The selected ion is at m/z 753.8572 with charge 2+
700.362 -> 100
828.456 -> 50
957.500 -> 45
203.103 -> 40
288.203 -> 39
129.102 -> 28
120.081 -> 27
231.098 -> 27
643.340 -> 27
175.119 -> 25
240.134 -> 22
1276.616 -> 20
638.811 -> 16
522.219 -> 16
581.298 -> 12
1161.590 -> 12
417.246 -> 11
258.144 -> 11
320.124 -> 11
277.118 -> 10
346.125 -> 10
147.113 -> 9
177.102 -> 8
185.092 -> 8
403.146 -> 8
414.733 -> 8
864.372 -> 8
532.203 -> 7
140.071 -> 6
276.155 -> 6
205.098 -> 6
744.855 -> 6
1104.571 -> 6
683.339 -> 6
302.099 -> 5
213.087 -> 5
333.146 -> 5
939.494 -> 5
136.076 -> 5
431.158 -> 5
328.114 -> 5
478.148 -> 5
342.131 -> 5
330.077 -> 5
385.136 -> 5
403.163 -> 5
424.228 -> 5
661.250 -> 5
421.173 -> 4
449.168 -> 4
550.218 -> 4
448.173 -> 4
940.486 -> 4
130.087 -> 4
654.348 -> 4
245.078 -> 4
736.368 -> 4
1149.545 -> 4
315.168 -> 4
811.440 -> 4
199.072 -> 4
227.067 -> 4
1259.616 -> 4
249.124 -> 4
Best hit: TEDGFEKGPEELR [0.99]
Elemental formula: C64H99N17O25; Calculated monoisotopic mass: 1505.6998 Da; Matched intensity: 82%; From protein: Thiosulfate sulfurtransferase (TST, Q16762); Position in protein: 218-230; Protein's organism: Homo sapiens; Order not shown by the fragments: T1-E2, P9-E10
Assigned peaks:
* 700.362 = y6+
* 828.456 = y7+
* 957.500 = y8+
* 203.103 = a2+
* 288.203 = y2+
* 120.081 = imm(F)
* 231.098 = b2+
* 643.340 = y5+
* 175.119 = y1+
* 240.134 = int EK-H2O
* 1276.616 = y11+
* 638.811 = y11++
* 522.219 = a5+
* 581.298 = y10++
* 1161.590 = y10+
* 417.246 = y3+
* 258.144 = int EK
* 320.124 = int DGF
* 277.118 = int FE
* 346.125 = b3+
* 177.102 = int GF-CO
* 403.146 = b4+
* 414.733 = y7++
* 864.372 = b8+
* 532.203 = b5-H2O+
* 205.098 = int GF
* 744.855 = prec-H2O++
* 1104.571 = y9+
* 683.339 = y6-NH3+
* 302.099 = int EDG
* 213.087 = b2-H2O+
* 939.494 = y8-H2O+
* 328.114 = b3-H2O+
* 385.136 = b4-H2O+
* 661.250 = b6-H2O+
* 449.168 = int EDGF
* 550.218 = b5+
* 245.078 = int ED
* 315.168 = int EKG
* 227.067 = int ED-H2O
* 249.124 = int FE-CO

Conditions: The sample comes from Homo sapiens. Sample conditions: clinical group: histologically normal; time: fetal; material: liver; extract: basic reversed-phase peptide fractionation; method: basic reversed-phase fractionation, LTQ Orbitrap Elite; fraction: 01. Precursor fragmentation: HCD.